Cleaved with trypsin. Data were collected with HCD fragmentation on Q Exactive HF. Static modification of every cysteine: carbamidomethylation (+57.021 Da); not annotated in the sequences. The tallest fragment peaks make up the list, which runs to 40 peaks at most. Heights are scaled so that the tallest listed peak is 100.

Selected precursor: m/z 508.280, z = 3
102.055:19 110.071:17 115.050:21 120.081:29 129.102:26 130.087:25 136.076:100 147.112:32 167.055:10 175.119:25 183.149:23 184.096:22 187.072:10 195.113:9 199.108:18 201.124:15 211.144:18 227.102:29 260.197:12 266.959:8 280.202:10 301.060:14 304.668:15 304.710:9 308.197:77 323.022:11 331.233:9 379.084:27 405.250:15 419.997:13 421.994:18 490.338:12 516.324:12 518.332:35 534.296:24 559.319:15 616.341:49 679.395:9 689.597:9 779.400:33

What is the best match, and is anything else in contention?
PLPPLPEYGGK[+100.0160]VR, probability 90%

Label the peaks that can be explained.
imm(Y) (136.076), b3 (308.197), y5 (616.341), b5 (518.332), y6 (779.400), PE internal (227.102), y1 (175.119), a2 (183.149), GG internal (115.050), imm(E) (102.055), PE-CO internal (199.108), b2 (211.144), y4 (559.319), b4 (405.250), a5 (490.338), a3 (280.202), PP internal (195.113)

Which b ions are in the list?
b2, b3, b4 and b5.